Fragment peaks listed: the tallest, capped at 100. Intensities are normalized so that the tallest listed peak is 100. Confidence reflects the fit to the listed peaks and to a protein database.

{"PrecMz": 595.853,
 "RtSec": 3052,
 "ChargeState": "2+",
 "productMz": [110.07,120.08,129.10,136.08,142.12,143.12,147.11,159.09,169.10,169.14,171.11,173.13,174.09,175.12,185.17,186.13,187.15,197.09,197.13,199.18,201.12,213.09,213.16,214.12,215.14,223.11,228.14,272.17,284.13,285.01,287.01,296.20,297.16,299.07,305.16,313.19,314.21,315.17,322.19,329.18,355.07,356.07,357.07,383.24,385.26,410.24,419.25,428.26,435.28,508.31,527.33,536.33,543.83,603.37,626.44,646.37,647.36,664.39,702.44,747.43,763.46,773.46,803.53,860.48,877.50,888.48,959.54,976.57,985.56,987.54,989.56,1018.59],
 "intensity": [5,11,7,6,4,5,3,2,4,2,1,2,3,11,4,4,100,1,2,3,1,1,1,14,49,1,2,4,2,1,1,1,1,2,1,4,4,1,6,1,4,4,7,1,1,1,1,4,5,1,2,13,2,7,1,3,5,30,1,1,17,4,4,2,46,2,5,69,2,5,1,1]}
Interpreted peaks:
y1 +R	175.12
y2 +F	322.19
y3 +L	435.28
y4 +T	536.33
y5 +Q	664.39
y6 +V	763.46
y7 +N	877.50
y8 +V	976.57
b2 +TI	215.14
b3 +V	314.21
b4 +N	428.26
b5 +V	527.33
y2-NH3	305.16
y5-H2O	646.37
y5-NH3	647.36
y7-NH3	860.48
y8-NH3	959.54
b2-H2O	197.13
b3-H2O	296.20
b4-H2O	410.24
a2	187.15
int IV-CO	185.17
int VN-CO	186.13
int IV	213.16
int VN	214.12
int VQ	228.14
int VNV	313.19
int VQT	329.18
imm. F	120.08
Top candidate: TIVNVQTLFR, 0.99
Share of listed intensity explained: 79%
Bonds covered: 8 of 9
Protein: Potassium channel subfamily T member 2 (KCNT2, Q6UVM3)
Measured neutral mass: 1189.691 Da

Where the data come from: Species of origin: Homo sapiens. Digest: trypsin. Fragmentation mode: HCD.